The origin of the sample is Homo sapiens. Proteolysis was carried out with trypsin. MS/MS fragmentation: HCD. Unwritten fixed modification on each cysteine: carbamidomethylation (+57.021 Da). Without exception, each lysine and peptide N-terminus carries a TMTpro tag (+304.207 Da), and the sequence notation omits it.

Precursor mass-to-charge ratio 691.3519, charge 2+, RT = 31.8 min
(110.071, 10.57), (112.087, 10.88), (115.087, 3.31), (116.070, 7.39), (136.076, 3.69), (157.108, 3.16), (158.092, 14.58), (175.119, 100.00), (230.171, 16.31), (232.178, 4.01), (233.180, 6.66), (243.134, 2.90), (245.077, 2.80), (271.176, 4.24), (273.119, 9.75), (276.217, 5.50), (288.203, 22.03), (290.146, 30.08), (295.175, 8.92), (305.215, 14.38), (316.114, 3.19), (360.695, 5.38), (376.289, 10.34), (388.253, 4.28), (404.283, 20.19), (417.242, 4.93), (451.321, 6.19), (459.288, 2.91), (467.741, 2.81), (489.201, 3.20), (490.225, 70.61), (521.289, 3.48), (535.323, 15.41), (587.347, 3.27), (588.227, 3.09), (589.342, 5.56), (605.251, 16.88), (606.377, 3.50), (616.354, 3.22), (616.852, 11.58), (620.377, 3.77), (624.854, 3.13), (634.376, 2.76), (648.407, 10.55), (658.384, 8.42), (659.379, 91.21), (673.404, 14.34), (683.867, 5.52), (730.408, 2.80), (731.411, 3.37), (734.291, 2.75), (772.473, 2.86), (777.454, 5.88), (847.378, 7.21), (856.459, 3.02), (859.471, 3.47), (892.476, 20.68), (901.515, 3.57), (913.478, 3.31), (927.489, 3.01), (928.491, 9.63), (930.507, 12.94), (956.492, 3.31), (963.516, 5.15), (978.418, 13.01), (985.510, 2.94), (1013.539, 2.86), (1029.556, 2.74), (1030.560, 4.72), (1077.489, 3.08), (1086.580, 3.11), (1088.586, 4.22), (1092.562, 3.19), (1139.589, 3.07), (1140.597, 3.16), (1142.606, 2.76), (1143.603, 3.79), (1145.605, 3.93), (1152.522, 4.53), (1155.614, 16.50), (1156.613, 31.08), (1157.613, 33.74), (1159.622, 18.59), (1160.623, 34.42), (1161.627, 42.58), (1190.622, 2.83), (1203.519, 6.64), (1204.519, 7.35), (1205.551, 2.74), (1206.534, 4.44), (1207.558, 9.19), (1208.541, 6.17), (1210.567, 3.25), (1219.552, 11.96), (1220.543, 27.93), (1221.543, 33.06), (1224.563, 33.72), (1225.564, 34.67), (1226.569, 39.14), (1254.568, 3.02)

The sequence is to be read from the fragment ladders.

Converting the precursor at m/z 691.3519 (2+) to neutral mass gives 1380.689 Da.

y series, read from the C-terminus, beginning at water plus a proton (19.018):
y1 175.119: +156.101 = R
y2 290.146: +115.027 = D
y4 490.225: +200.079 = a mass that would fit A + E
y5 605.251: +115.026 = D
y6 734.291: +129.040 = E
y7 847.378: +113.087 = L/I
y8 978.418: +131.040 = M
From the last y ion to the whole peptide (MH+): 403.28 = V with the terminal +304.21

b series (read from the N-terminus; start 1.007, a proton):
b1 404.283: +403.276 = V with the terminal +304.21
b2 535.323: +131.040 = M
b3 648.407: +113.084 = L/I
b4 777.454: +129.047 = E
b5 892.476: +115.022 = D
b6 963.516: +71.040 = A
b7 1092.562: +129.046 = E
From the final b ion to the full peptide (MH+, water subtracted): 271.12 = a mass that would fit D + R

It matches VMLEDAEDR, which is 1380.688 Da by calculation. The mass differences alone cannot distinguish L from I.

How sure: confident, 99%
Identified fragments: [(175.119, "y1"), (490.225, "y4"), (290.146, "y2"), (892.476, "b5"), (404.283, "b1"), (605.251, "y5"), (535.323, "b2"), (158.092, "y1-NH3"), (305.215, "intact tag"), (978.418, "y8"), (112.087, "R-NH3 immonium"), (648.407, "b3"), (376.289, "a1"), (273.119, "y2-NH3"), (847.378, "y7"), (777.454, "b4"), (963.516, "b6"), (489.201, "int. MLED"), (316.114, "int. EDA"), (1092.562, "b7"), (157.108, "y1-H2O"), (588.227, "y5-NH3"), (734.291, "y6")]